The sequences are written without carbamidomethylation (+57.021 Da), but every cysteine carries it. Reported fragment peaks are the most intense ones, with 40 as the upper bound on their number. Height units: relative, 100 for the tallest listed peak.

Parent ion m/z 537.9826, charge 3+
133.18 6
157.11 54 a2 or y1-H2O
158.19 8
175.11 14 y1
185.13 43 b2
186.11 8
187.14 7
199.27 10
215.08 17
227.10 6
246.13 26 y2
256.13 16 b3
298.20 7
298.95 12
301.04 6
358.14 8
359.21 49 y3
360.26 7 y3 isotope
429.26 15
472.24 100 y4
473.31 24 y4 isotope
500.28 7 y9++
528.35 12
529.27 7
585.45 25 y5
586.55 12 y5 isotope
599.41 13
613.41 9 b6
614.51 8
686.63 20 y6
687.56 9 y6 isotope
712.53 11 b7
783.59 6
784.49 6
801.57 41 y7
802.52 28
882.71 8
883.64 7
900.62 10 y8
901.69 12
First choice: AIALEDVVDTLLLAR
Confidence: almost certain
Modifications: none; Elemental formula: C72H126N18O23; Monoisotopic mass: 1610.9243 Da; Error: +1.0 ppm; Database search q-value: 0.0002; Protein: DNA polymerase III subunit epsilon (dnaQ, A0A1S1P287); Protein positions: 113-127; Protein's organism: Methylorubrum extorquens

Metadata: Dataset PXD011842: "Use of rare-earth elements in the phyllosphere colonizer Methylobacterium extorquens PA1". The origin of the sample is Methylorubrum extorquens PA1. Digest: trypsin. Fragmentation was carried out by HCD, with Orbitrap Fusion as the instrument. Fragment m/z values are accurate only to about 0.5.